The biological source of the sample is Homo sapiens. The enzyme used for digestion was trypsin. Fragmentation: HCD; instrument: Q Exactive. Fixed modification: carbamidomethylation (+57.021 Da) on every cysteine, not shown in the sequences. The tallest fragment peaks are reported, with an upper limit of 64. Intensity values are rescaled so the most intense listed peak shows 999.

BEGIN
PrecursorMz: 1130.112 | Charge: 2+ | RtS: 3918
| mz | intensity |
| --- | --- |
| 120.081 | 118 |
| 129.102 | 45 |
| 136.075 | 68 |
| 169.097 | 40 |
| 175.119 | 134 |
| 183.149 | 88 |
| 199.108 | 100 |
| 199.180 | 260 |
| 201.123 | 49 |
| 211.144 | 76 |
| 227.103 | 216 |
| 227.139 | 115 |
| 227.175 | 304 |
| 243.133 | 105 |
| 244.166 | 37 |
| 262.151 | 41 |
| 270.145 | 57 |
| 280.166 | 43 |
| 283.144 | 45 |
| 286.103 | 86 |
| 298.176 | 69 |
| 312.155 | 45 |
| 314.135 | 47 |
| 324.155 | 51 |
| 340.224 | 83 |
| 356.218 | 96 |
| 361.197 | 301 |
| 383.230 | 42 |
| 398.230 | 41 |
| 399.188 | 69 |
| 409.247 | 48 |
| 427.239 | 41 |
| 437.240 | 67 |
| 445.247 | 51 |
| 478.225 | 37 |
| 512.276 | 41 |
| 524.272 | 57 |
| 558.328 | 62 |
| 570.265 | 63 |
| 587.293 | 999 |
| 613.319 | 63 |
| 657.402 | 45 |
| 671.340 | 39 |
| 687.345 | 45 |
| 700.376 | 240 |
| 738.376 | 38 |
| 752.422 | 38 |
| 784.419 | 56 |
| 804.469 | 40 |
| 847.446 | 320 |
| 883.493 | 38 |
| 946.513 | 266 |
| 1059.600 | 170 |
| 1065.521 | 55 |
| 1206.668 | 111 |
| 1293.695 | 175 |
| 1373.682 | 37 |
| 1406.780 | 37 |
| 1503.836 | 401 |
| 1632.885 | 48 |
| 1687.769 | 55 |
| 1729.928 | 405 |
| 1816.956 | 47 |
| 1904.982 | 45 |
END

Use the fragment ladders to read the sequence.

The uncharged mass of the precursor at m/z 1130.112 (2+) is 2258.209 Da.

Start at 19.018 (water plus a proton) and follow the y series from the C-terminus:
y1 175.119: +156.101 = R
y2 361.197: +186.078 = W
y4 587.293: +226.096 = tentatively E + P, order unknown
y5 700.376: +113.083 = L/I
y6 847.446: +147.070 = F
y7 946.513: +99.067 = V
y8 1059.600: +113.087 = L/I
y9 1206.668: +147.068 = F
y10 1293.695: +87.027 = S
y11 1406.780: +113.085 = L/I
y12 1503.836: +97.056 = P
y13 1632.885: +129.049 = E
y14 1729.928: +97.043 = P
y15 1816.956: +87.028 = S
MH+ - last y ion: 442.26 = a stretch of undetermined residues

Here is the b series, read from the N-terminus and starting from a proton (1.007):
b2 227.175: +226.168 = a gap consistent with L/I + L/I
b3 356.218: +129.043 = E

Given the precursor mass, the b ion at 356.218 and the y ion at 1816.956 break bonds that are 87.05 apart: S

Result: (226.168 Da)ESSPEPLSFLVFL(226.096 Da)WR, incomplete where a mass is shown. L is written for L/I.

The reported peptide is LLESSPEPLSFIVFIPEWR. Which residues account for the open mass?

226.168 = LL (calculated 226.168)
226.096 = PE (calculated 226.095)
The whole peptide comes to 2258.199 Da, against 2258.209 measured.

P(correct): 0.99
Assignments:
  120.081 immonium F
  175.119 y1
  183.149 PL-CO internal
  199.108 PE-CO internal
  199.180 a2
  201.123 LS internal
  211.144 PL internal
  227.103 PE internal
  227.175 b2
  243.133 LE internal
  280.166 PLS-H2O internal
  298.176 PLS internal
  314.135 SPE internal
  324.155 PEP internal
  356.218 b3
  361.197 y2
  437.240 PEPL internal
  445.247 PLSF internal
  512.276 b5-H2O
  524.272 PEPLS internal
  558.328 PLSFI internal
  570.265 y4-NH3
  587.293 y4
  671.340 PEPLSF internal
  700.376 y5
  752.422 y12 2+
  847.446 y6
  946.513 y7
  1059.600 y8
  1206.668 y9
  1293.695 y10
  1406.780 y11
  1503.836 y12
  1632.885 y13
  1729.928 y14
  1816.956 y15